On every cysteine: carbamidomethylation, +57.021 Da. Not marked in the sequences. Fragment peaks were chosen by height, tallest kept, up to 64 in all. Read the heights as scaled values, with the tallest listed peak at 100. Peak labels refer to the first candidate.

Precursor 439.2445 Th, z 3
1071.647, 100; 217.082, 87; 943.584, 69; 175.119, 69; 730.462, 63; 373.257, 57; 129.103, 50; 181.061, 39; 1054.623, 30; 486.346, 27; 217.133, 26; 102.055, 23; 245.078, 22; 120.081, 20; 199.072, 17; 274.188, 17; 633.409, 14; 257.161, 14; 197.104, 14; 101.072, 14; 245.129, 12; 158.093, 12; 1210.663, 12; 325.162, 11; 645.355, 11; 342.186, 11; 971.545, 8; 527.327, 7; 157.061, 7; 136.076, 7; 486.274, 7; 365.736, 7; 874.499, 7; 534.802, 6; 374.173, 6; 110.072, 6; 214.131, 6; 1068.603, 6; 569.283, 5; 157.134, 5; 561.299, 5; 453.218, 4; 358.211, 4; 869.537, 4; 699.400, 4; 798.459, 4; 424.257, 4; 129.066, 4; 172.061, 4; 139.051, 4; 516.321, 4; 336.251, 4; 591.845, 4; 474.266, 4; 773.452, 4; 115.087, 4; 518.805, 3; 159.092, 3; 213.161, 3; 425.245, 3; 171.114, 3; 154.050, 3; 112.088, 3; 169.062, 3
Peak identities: 175.119 = y1 | 274.188 = y2 | 373.257 = y3 | 486.346 = y4 | 633.409 = y5 | 730.462 = y6 | 365.736 = y6++ | 943.584 = y8 | 1071.647 = y9 | 245.078 = b2 | 158.093 = y1-NH3 | 257.161 = y2-NH3 | 869.537 = y7-NH3 | 1054.623 = y9-NH3 | 591.845 = y10-H2O++ | 217.082 = a2 | 213.161 = IV internal | 214.131 = GR internal | 217.133 = PF-CO internal | 245.129 = PF internal | 358.211 = PFI internal | 101.072 = imm Q | 102.055 = imm E | 112.088 = imm R-NH3 | 120.081 = imm F
Proposed sequence: DEQGRPFIVVR
How sure: 0.90
Lower-ranked matches: -
Modified residues: none | Calculated monoisotopic mass: 1314.7044 Da | Intensity explained: 69% | Bonds covered: 8 of 10 | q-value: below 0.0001 | Residues whose order the peaks leave open: D1-E2, G4-R5

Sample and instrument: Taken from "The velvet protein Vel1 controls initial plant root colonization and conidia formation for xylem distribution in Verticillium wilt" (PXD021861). This sample is of Verticillium dahliae JR2 origin. Recorded for this sample: strain: JR2; material: mycelium; medium: potato dextrose medium; time: 72 h growth; extract: GFP-Trap affinity pull-down. The peptides result from digestion with trypsin. Acquisition was done on Q Exactive HF. The peak lists were processed by MaxQuant, which moves fragments of known charge to their 1+ m/z.